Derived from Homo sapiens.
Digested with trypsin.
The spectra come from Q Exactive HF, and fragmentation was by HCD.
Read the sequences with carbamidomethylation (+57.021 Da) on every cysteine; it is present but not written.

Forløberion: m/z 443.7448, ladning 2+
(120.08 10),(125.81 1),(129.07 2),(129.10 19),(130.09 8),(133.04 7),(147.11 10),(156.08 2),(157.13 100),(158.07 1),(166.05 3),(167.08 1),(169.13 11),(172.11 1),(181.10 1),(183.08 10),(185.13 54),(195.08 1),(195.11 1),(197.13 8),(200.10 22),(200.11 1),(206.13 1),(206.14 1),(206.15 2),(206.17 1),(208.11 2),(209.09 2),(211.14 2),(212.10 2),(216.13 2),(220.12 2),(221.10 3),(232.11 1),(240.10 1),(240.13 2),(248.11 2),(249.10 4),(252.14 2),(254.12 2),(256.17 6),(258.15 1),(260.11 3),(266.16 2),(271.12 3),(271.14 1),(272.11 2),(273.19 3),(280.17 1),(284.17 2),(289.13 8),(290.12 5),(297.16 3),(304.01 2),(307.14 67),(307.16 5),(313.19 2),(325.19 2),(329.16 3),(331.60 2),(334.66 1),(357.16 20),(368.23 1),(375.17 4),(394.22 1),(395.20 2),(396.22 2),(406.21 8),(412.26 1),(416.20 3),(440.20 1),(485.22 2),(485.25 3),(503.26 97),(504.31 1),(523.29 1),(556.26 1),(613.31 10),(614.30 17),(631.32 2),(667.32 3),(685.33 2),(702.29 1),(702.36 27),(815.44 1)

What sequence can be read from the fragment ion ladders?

At charge 2+, a precursor m/z of 443.7448 gives a neutral mass of 885.475 Da.

Reading the y ions from the C-terminus, with water plus a proton (19.018) as the start:
y1 147.11: +128.09 = K
y2 307.14: +160.03 = C(+57.02)
y3 406.21: +99.07 = V
y4 503.26: +97.05 = P
y5 631.32: +128.06 = Q
y6 702.36: +71.04 = A
y7 815.44: +113.08 = L/I
What is left from the last y ion to MH+: 71.04 = A

Here is the b series, read from the N-terminus and starting from a proton (1.007):
b2 185.13: +184.12 = tentatively A + L/I, order unknown
b3 256.17: +71.04 = A

The peptide ALAQPVCK is the match, with a theoretical mass of 885.474 Da. The steps do not tell L from I, so the letters chosen there are not shown by the ladders.

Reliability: 99%
Fragment matches:
a2 157.13
y4 503.26
y2 307.14
b2 185.13
y6 702.36
int AQ 200.10
int PVC 357.16
y1-H2O 129.10
y5-NH3 614.30
int PV-CO 169.13
y1 147.11
y3 406.21
y2-H2O 289.13
y1-NH3 130.09
int PV 197.13
imm C(cam) 133.04
b3 256.17
y2-NH3 290.12
int AQP 297.16
int VC 260.11
y4-H2O 485.25
int QPV 325.19
int AQPV 396.22
y6-NH3 685.33
y5 631.32
int QPVC 485.22
int LAQ 313.19
y4²⁺ 252.14
int VC-CO 232.11
y7 815.44
int AQ-CO 172.11